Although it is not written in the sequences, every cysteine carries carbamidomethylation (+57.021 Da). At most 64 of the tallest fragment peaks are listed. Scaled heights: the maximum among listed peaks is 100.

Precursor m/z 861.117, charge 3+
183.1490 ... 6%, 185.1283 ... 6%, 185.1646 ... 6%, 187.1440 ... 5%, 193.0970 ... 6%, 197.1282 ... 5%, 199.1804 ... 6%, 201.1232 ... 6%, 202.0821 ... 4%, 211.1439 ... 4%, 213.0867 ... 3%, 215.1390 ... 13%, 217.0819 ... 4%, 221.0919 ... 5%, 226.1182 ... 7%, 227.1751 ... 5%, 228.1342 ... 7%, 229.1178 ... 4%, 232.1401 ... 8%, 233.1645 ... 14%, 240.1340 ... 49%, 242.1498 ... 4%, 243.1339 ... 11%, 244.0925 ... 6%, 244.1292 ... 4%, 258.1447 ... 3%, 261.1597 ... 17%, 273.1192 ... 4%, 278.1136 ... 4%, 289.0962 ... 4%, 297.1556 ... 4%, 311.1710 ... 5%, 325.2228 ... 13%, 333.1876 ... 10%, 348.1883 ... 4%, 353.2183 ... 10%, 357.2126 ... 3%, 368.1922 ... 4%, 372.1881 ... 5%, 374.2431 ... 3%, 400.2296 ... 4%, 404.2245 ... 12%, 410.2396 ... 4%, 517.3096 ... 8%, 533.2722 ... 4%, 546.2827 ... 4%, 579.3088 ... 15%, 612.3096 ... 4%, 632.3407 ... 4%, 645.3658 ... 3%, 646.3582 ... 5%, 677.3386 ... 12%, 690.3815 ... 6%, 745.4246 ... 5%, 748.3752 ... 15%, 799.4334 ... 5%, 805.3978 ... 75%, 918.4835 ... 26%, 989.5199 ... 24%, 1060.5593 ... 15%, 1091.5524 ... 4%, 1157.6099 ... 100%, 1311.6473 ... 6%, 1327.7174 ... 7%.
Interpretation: FLINSAVASMGYGLPAAIGACIATGR (prob. 0.99)
Modifications: only the fixed ones; Formula: C114H185N31O33S2; Taxon: Roseburia intestinalis; Residues the ladder does not order: F1-L2, N4-A6, A8-G11, G25-R26
Peak annotations: 232.1401 y2, 333.1876 y3, 404.2245 y4, 517.3096 y5, 677.3386 y6, 748.3752 y7, 805.3978 y8, 918.4835 y9, 989.5199 y10, 1060.5593 y11, 1157.6099 y12, 579.3088 y12^2, 1327.7174 y14, 261.1597 b2, 374.2431 b3, 646.3582 b6, 745.4246 b7, 1091.5524 b11, 1311.6473 b13, 799.4334 b8-17, 233.1645 a2, 183.1490 int LP-28, 185.1283 int AI, 193.0970 int GY-28, 199.1804 int LI-28, 202.0821 int NS, 211.1439 int LP, 221.0919 int GY, 227.1751 int LI, 228.1342 int IN, 240.1340 int PAA, 242.1498 int AVA, 258.1447 int SAV, 273.1192 int NSA, 278.1136 int GYG, 289.0962 int GAC, 353.2183 int LPAA, 372.1881 int NSAV, 410.2396 int PAAIG

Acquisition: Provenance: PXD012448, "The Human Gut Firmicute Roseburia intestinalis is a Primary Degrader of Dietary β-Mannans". In terms of species, the sample is from Roseburia intestinalis L1-82. Sample conditions: strain: L1-82; genome: PRJNA30005; medium: YCFA with 0.5% glucose; time: mid-exponential phase. Proteins were cut into peptides with trypsin. Precursors were fragmented using HCD; instrument: Q Exactive.